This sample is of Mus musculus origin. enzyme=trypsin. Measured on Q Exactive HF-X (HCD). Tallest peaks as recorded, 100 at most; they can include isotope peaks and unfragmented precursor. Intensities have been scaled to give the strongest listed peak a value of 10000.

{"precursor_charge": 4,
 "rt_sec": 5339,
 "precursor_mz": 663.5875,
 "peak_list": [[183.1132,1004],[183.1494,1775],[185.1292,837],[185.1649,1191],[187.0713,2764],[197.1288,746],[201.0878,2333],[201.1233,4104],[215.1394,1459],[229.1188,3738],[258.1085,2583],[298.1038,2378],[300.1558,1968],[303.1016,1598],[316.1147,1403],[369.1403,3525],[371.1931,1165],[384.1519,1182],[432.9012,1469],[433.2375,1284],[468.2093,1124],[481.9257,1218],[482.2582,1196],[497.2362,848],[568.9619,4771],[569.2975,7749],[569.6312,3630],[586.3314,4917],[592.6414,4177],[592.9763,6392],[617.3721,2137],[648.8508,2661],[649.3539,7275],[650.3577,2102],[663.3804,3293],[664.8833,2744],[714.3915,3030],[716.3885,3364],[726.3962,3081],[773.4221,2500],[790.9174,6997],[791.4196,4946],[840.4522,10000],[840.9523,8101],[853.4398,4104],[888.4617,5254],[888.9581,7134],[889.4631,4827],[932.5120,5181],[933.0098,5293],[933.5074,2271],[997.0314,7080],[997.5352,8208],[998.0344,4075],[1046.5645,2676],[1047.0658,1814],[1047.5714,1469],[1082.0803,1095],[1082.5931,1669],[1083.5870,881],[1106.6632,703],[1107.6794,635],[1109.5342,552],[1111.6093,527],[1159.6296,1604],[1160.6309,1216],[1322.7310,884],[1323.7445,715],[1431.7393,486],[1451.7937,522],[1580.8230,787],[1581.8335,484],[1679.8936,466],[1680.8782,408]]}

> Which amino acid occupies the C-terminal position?
It is lysine (K).

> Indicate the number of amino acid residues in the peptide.
Number of residues: 23.

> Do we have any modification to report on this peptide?
Yes. To be listed: acetylation on the N-terminus.

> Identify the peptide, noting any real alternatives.
[Acetyl]-MEGEAVEAIVEESETFIKGKERK
Match probability: 99%

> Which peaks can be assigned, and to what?
| m/z | ion |
|---|---|
| 617.3721 | y5 |
| 1106.6632 | y9 |
| 1322.7310 | y11 +SE |
| 1451.7937 | y12 +E |
| 726.3962 | y12++ |
| 1580.8230 | y13 +E |
| 790.9174 | y13++ |
| 1679.8936 | y14 +V |
| 840.4522 | y14++ |
| 932.5120 | y16++ +AI |
| 997.0314 | y17++ +E |
| 1046.5645 | y18++ +V |
| 1082.0803 | y19++ +A |
| 303.1016 | b2 +[Acetyl]-ME |
| 258.1085 | internal GEA |
| 298.1038 | internal EGE-H2O |
| 300.1558 | internal EAV |
| 316.1147 | internal EGE |
| 371.1931 | internal AVEA |
| 791.4196 | y13++ isotope |
| 840.9523 | y14++ isotope |
| 933.0098 | y16++ isotope |
| 933.5074 | y16++ 2nd isotope |
| 997.5352 | y17++ isotope |
| 998.0344 | y17++ 2nd isotope |
| 1047.0658 | y18++ isotope |
| 1047.5714 | y18++ 2nd isotope |
| 1323.7445 | y11 isotope |
| 1581.8335 | y13 isotope |